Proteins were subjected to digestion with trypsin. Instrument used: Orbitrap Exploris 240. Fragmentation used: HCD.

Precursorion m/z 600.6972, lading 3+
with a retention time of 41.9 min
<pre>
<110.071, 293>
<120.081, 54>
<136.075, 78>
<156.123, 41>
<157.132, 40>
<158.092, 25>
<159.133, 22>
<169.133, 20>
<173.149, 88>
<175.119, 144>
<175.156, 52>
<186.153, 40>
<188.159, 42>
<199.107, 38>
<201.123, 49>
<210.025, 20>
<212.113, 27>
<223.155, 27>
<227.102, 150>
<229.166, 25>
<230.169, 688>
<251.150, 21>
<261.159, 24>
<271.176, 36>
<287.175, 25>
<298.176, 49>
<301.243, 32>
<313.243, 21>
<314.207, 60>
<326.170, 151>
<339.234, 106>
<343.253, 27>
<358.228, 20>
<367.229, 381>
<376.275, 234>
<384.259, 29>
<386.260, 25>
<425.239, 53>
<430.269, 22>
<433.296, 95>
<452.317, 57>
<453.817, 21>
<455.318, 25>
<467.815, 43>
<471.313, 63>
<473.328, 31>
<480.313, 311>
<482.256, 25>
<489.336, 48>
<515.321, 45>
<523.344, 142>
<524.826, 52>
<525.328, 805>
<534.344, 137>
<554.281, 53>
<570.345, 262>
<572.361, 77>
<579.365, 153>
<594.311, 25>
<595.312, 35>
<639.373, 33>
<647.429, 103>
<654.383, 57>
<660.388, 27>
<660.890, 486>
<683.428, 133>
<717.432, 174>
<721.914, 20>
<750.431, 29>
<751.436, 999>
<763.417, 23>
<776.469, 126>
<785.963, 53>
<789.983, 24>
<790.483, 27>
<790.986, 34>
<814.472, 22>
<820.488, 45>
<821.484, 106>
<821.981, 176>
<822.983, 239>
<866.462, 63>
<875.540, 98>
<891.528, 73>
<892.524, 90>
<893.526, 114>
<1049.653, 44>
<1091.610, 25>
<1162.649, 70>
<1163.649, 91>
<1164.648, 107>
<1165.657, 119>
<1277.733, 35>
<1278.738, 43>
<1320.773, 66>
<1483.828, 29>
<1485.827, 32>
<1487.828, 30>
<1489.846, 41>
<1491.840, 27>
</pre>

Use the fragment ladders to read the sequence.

For the precursor at m/z 600.6972 in charge state 3+, the neutral mass is 1799.070 Da.

The y-ion series, read from the C-terminus, with a start of 19.018 (water plus a proton):
y1 376.275: +357.257 = K(+229.16)
y2 523.344: +147.069 = F
y3 654.383: +131.039 = M
y4 751.436: +97.053 = P
y5 866.462: +115.026 = D
y7 1320.773: +454.311 = perhaps K(+229.16) + P (order unknown)
Gap from the last y ion to MH+: 479.30 = perhaps H + L/I, after taking off the terminal +229.16 (order unknown)

Stepping through the b ions from the N-terminus, beginning from a proton (1.007):
b1 367.229: +366.222 = H with the terminal +229.16
b2 480.313: +113.084 = L/I
b 1049.653: +569.340 = a gap (residues unknown)
b 1277.733: +228.080 = perhaps M + P, or N + N (order unknown)
From the end of the b ladder to the whole peptide (MH+, less water): 504.33 = perhaps F + K(+229.16) (order unknown)

Together the steps give (+229.16)-HL[454.311]DPMFK(+229.16), with each open stretch written as its mass. Mass does not tell L from I, so L stands for either.

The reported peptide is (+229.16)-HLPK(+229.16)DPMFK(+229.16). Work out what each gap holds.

454.311 Da is PK(+229.16), whose residues add up to 454.311.
Its calculated mass is 1799.074 Da, and the precursor gives 1799.070.

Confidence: confident
What each peak is: 110.071 [H immonium]; 120.081 [F immonium]; 230.169 [tag ion]; 339.234 [a1]; 367.229 [b1]; 376.275 [y1]; 452.317 [a2]; 455.318 [internal PK(+229.16)]; 467.815 [b4 2+]; 480.313 [b2]; 523.344 [y2]; 525.328 [b5 2+]; 570.345 [internal PK(+229.16)D]; 639.373 [b7 2+]; 654.383 [y3]; 660.890 [y7 2+]; 683.428 [internal LPK(+229.16)D]; 717.432 [y8 2+]; 751.436 [y4]; 866.462 [y5]; 1049.653 [b5]; 1277.733 [b7]; 1278.738 [b7 13C]; 1320.773 [y7]